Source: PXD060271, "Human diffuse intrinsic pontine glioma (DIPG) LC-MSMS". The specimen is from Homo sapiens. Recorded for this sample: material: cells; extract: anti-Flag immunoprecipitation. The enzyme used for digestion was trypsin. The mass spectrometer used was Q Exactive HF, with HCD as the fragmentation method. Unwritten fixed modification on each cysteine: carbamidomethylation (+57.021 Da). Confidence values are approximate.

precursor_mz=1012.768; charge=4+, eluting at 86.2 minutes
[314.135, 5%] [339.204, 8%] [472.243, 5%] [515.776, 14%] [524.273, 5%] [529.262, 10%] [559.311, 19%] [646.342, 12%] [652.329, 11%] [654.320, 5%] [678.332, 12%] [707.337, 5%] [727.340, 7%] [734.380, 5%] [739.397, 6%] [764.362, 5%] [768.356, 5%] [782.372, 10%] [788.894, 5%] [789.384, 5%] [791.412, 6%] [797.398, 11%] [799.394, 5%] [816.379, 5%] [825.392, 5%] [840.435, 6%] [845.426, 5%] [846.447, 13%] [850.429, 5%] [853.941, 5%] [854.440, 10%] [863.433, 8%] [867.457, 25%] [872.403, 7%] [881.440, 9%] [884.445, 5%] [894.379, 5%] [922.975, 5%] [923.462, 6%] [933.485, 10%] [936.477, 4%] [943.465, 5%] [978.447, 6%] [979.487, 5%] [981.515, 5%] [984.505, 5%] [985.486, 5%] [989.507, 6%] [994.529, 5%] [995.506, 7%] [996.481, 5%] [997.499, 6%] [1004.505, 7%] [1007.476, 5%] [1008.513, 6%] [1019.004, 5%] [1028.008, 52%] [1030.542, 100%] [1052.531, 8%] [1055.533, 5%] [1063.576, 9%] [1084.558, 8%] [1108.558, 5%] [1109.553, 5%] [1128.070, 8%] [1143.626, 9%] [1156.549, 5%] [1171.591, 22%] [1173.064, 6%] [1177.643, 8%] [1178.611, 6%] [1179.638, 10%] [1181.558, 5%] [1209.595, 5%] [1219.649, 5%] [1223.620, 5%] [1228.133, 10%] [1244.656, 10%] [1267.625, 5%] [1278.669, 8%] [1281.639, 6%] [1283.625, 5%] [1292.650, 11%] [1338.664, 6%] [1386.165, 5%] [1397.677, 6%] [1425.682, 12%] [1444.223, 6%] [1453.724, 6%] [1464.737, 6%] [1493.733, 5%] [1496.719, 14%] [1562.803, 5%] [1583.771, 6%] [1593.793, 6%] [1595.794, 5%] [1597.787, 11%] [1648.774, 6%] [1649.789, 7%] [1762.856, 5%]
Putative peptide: SKPSEPIQPVNTWEISSLPSSTVTSETLPSSLSPSVEK, carrying a sodium ion in place of a proton (+21.982 Da) at an undetermined site
Posterior probability: 90%
Ion assignments:
559.311,y5
646.342,y6
846.447,y8
933.485,y9
1030.542,y10
515.776,y10++
1143.626,y11
1244.656,y12
1583.771,y15
979.487,y19++
1028.008,y20++
1084.558,y21++
1128.070,y22++
1171.591,y23++
1228.133,y24++
1292.650,y25++
529.262,b5
739.397,b7
867.457,b8
1063.576,b10
1278.669,b12
1464.737,b13
1593.793,b14
797.398,b14++
853.941,b15++
997.499,b18++
1019.004,y20-H2O++
1283.625,y25-H2O++
850.429,b8-NH3
788.894,b14-NH3++
845.426,b15-NH3++
1444.223,b27-H2O++
1008.513,p-NH3++++
314.135,int PSE
339.204,int PIQ
472.243,int PSSTV
524.273,int PSEPI
652.329,int PSEPIQ
727.340,int PVNTWE
854.440,b15++ iso1